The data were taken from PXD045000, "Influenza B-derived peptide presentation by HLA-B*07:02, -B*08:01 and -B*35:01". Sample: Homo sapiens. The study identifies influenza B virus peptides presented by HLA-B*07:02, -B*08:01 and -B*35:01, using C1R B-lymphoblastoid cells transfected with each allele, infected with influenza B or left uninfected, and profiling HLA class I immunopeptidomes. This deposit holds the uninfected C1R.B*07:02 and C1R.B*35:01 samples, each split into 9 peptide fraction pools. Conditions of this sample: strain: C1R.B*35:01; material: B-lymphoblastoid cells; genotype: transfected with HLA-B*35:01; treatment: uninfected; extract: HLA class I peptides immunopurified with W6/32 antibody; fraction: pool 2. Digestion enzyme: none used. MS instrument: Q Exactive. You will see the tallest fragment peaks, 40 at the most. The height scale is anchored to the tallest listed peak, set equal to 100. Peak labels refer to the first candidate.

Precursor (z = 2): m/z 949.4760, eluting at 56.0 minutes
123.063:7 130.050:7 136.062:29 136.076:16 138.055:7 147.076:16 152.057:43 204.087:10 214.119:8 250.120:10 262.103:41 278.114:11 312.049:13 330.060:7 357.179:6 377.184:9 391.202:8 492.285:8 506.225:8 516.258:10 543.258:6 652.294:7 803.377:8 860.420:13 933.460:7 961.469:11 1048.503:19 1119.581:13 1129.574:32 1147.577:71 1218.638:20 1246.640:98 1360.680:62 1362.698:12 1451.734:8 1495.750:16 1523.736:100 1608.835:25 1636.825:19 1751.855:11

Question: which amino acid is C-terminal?
Glutamine, i.e. Q.

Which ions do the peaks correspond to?
* 147.076 = y1
* 262.103 = y2
* 652.294 = y5
* 860.420 = b7
* 961.469 = b8
* 1048.503 = b9
* 1147.577 = b10
* 1246.640 = b11
* 1360.680 = b12
* 1523.736 = b13
* 1636.825 = b14
* 1751.855 = b15
* 130.050 = y1-17
* 357.179 = y3-18
* 1129.574 = b10-18
* 1119.581 = a10
* 1218.638 = a11
* 1495.750 = a13
* 1608.835 = a14
* 214.119 = internal VN
* 250.120 = internal NY-28
* 278.114 = internal NY
* 377.184 = internal VNY
* 506.225 = internal NYID
* 136.076 = imm(Y)

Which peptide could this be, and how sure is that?
AVEFRQETSVVNYIDQ, 0.99

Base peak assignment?
The peak at m/z 1523.736 is assigned to b13, which represents the first 13 residues (AVEFRQETSVVNY), charge 1+.

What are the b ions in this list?
b7, b8, b9, b10, b11, b12, b13, b14 and b15.

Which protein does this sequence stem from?
Proton-activated chloride channel (PACC1, Q9H813), residues 255 to 270.

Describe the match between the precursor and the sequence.
Computed m/z 949.4682, giving +8.3 ppm error.